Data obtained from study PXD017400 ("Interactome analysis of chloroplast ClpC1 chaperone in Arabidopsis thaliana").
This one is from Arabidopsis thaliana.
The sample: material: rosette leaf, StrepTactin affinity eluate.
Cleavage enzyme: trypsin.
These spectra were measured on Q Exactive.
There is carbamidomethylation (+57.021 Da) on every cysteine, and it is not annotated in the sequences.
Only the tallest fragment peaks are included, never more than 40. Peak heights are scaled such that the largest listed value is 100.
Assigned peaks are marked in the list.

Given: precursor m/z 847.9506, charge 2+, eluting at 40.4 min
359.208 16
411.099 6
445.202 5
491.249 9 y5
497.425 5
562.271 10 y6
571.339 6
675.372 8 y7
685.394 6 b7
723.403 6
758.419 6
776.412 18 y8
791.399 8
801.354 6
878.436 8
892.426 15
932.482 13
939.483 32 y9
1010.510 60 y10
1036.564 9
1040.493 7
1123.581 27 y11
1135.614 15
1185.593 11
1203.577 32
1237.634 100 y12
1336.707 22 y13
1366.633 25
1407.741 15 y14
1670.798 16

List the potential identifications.
- STVAVNLAYTLAGMGAR	near certain, 99%

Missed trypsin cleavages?
Zero.

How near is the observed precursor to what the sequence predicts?
Calculation gives m/z 847.9483, hence an error of +2.7 ppm.

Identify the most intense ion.
m/z 1237.634 corresponds to y12, i.e. the last 12 residues (NLAYTLAGMGAR), charge 1+.

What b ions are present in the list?
b7.